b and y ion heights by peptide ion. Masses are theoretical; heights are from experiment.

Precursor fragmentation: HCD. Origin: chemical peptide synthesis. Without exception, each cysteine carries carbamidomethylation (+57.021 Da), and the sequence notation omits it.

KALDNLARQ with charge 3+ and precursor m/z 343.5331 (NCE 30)
147.076 10 y1+
200.139 3 b2+
303.178 29 y2+
313.223 3 b3+
374.215 100 y3+
428.250 9 b4+
487.299 14 y4+
542.293 11 b5+
601.342 3 y5+
655.377 2 b6+
716.369 2 y6+

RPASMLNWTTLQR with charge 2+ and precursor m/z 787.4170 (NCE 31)
175.119 100 y1+
770.398 67 b7+
1399.715 33 b12+
1417.726 100 y12+

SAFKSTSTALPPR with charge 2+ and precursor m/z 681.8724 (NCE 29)
159.076 4 b2+
175.119 8 y1+
306.145 9 b3+
369.224 77 y3+
434.240 4 b4+
482.309 8 y4+
521.272 12 b5+
529.304 25 y10++
553.346 11 y5+
602.838 34 y11++
622.320 3 b6+
638.356 3 y12++
654.393 9 y6+
741.425 21 y7+
842.473 28 y8+
929.505 100 y9+
994.520 19 b10+
1057.600 16 y10+

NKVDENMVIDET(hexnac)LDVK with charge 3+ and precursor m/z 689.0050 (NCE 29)
147.113 46 y1+
243.145 75 b2+
246.181 67 y2+
342.214 100 b3+
361.208 21 y3+
457.241 16 b4+
586.283 19 b5+
700.326 48 b6+
831.367 71 b7+
930.435 61 b8+
1135.573 21 y8+

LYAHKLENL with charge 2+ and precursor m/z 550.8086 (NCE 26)
132.102 6 y1+
246.145 22 y2+
277.155 56 b2+
348.192 13 b3+
375.187 3 y3+
377.216 18 y6++
412.735 72 y7++
428.240 6 b7++
485.251 40 b4+
488.271 3 y4+
494.267 100 y8++
613.346 9 b5+
616.366 28 y5+
726.430 11 b6+
753.425 44 y6+
824.462 92 y7+
855.472 28 b7+
969.515 8 b8+
987.526 18 y8+